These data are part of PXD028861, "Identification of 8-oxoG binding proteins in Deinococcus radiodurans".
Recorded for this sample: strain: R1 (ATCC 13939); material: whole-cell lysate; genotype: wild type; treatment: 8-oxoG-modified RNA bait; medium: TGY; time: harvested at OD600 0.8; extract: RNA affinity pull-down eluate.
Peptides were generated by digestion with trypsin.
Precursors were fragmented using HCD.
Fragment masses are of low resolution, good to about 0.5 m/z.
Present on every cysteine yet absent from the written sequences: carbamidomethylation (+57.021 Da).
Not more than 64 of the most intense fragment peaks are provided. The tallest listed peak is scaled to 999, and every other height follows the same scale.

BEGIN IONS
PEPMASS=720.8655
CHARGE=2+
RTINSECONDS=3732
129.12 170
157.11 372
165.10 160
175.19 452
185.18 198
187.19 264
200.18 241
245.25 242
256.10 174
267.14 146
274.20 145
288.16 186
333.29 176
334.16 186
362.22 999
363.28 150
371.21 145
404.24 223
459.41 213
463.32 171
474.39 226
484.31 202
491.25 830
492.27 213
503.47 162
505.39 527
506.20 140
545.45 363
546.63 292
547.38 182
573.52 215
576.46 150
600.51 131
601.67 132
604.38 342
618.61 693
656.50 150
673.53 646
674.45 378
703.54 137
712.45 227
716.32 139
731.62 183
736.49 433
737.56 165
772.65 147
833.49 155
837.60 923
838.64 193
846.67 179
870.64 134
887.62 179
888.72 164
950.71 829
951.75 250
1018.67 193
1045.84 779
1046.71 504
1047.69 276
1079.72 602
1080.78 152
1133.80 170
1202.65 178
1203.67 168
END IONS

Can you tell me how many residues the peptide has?
12 residues in total.

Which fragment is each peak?
y1 +R at 175.19; y2 +V at 274.20; y4 +AN at 459.41; y5 +N at 573.52; y6 +Y at 736.49; y7 +T at 837.60; y8 +L at 950.71; y9 +E at 1079.72; b3 +(-17.03)-QLH at 362.22; b4 +E at 491.25; b5 +L at 604.38; y1-18 at 157.11; a4 at 463.32; a5 at 576.46; b3 13C at 363.28; b4 13C at 492.27; y6 13C at 737.56; y7 13C at 838.64; y8 13C at 951.75; y9 13C at 1080.78

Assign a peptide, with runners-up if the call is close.
(-17.03)-QLHELTYNANVR
Estimated probability: 99%

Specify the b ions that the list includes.
b3, b4 and b5.